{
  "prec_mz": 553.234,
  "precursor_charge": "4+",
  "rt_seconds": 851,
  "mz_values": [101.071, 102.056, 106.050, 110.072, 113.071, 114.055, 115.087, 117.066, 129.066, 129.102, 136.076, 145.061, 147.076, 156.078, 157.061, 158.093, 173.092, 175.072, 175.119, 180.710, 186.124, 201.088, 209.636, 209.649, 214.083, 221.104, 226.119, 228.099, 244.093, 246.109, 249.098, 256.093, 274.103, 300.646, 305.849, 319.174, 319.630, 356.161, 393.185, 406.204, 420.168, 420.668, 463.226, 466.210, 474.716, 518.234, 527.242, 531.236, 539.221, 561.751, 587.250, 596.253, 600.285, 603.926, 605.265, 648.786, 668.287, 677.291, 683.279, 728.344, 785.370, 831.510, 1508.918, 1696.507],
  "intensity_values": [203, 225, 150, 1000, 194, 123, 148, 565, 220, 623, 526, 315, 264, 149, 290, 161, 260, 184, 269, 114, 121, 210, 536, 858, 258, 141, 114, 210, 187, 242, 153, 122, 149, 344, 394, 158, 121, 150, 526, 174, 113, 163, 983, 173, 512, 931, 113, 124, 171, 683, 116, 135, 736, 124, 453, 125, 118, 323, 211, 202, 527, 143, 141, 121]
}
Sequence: [+57.0215]-SEQHGSSSGSSSSYGQHGSGSR [90%]
Modified residues: carbamidomethylation on the N-terminus
Elemental formula: C84H128N32O39
Theoretical neutral mass: 2208.9016 Da
Cleavages seen: 17 of 21
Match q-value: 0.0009
Residues whose order the peaks leave open: Q3-H4, G5-S6, G20-S21
Matched peaks:
| m/z | ion |
|---|---|
| 101.071 | immonium Q |
| 102.056 | immonium E |
| 110.072 | immonium H |
| 117.066 | a1 |
| 136.076 | immonium Y |
| 145.061 | b1 |
| 147.076 | SS-CO internal |
| 157.061 | SS-H2O internal |
| 158.093 | y1-NH3 |
| 175.072 | SS internal |
| 175.119 | y1 |
| 246.109 | a2 |
| 256.093 | b2-H2O |
| 274.103 | b2 |
| 300.646 | y6²⁺ |
| 319.174 | y3 |
| 356.161 | y7-NH3²⁺ |
| 393.185 | y8²⁺ |
| 406.204 | y4 |
| 420.168 | b8-H2O²⁺ |
| 463.226 | y5 |
| 466.210 | y9-NH3²⁺ |
| 474.716 | y9²⁺ |
| 518.234 | y10²⁺ |
| 539.221 | b4 |
| 561.751 | y11²⁺ |
| 600.285 | y6 |
| 605.265 | y12²⁺ |
| 648.786 | y13²⁺ |
| 668.287 | y14-H2O²⁺ |
| 677.291 | y14²⁺ |
| 683.279 | b6 |
| 728.344 | y7 |
| 785.370 | y8 |

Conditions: The specimen is from Homo sapiens. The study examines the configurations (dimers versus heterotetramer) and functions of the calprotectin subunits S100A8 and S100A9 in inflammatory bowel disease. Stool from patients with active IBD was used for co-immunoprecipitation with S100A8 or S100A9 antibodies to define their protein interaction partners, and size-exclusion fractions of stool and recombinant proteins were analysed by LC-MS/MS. Stool supernatant co-immunoprecipitation with S100A8 or S100A9 antibodies on magnetic beads, formic acid elution, trypsin digestion with DTT/iodoacetamide; some samples spiked with heavy peptides; LC-MS/MS on Orbitrap Eclipse. The proteins were cleaved with trypsin. Measured on Orbitrap Eclipse (HCD).